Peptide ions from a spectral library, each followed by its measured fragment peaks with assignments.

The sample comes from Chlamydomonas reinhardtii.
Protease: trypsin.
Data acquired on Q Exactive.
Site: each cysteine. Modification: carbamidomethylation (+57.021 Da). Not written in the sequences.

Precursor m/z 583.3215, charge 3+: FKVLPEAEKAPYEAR
223.145 17
233.129 13
244.097 16
329.218 12
341.123 18
356.112 11
375.236 18 b_3+
388.169 11
450.180 17
459.309 14
471.306 15 b_4-NH3+
484.258 15
514.198 14
521.799 33 b_9++
522.220 14
534.636 13
535.313 15
538.252 20 y_4+
548.322 18 b_10-H2O++
573.284 28 y_10-H2O++
575.325 15
581.138 11
585.368 13 b_5+
608.306 11
615.255 14
622.313 16 y_11-NH3++
626.321 17
630.360 11
634.318 19
635.316 57 y_5+
648.347 12
667.388 12
669.362 13
671.322 17
675.868 18
678.354 18 y_12-H2O++
687.363 24 y_12++
687.855 51
689.339 25
699.429 18
701.357 15
701.395 12
706.351 14 y_6+
706.380 17
708.349 21
714.401 16
733.401 16
739.055 19
750.406 19
775.423 14
777.383 13
779.395 12
800.939 16 y_14++
801.442 31
846.466 15
866.451 17
896.514 16
911.529 11
964.500 11
965.522 15
987.509 13
1016.473 11
1260.619 100 y_11+
1472.775 91 y_13+
Estimated probability: 99%

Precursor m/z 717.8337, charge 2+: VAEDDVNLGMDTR
431.171 11
437.087 11
454.230 14
498.246 6
501.744 14 y_9-H2O++
512.322 15
522.245 9
530.210 20 b_5+
538.252 12
547.250 13
557.262 10
579.250 11 y_5+
579.265 10
580.246 12
583.416 6
611.264 10 b_6-H2O+
627.341 7
629.274 17 b_6+
647.310 7
680.257 13
680.372 11
692.334 14 y_6+
708.352 11
727.403 9
743.335 17 b_7+
744.305 9
784.372 15
806.363 19
806.387 24 y_7+
810.419 11
856.404 18 b_8+
891.418 13
905.448 12 y_8+
905.481 11
924.457 8
925.452 9
968.486 10
1020.481 7 y_9+
1049.519 1
1118.485 7 y_10-NH3+
1135.493 27 y_10+
1264.539 11 y_11+
1434.770 100
Estimated probability: 99%

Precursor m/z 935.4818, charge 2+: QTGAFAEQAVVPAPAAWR
287.136 4 b_3+
313.159 4
328.108 6
340.191 4
341.152 4 b_4-NH3+
349.161 6
358.170 4 b_4+
368.559 5
382.201 6
394.179 4
399.182 5
428.215 5 int EQAV
437.261 4
440.175 4
457.200 5
459.225 4
470.193 4
487.151 4
487.214 4
488.214 18 b_5-NH3+
530.325 4
559.251 11 b_6-NH3+
559.277 4
572.226 4
575.834 6
576.277 9 b_6+
586.286 4
592.242 6
600.322 13 y_5+
627.310 4
641.313 10
687.326 8
705.334 6 b_7+
714.822 4
722.348 4
733.358 4
756.368 4
768.415 100 y_7+
798.411 4
812.423 4 y_16-NH3++
815.454 5
816.341 14 b_8-NH3+
833.369 5 b_8+
867.483 34 y_8+
869.386 4
887.399 6 b_9-NH3+
904.417 12 b_9+
926.415 4
945.472 5
963.326 4
966.554 22 y_9+
969.444 9
1003.478 13 b_10+
1004.504 10
1037.598 6 y_10+
1085.541 9 b_11-NH3+
1102.552 12 b_11+
1103.554 20
1106.542 4
1165.676 4
1295.701 4
1366.724 8
1851.964 28
1869.976 45
Estimated probability: 99%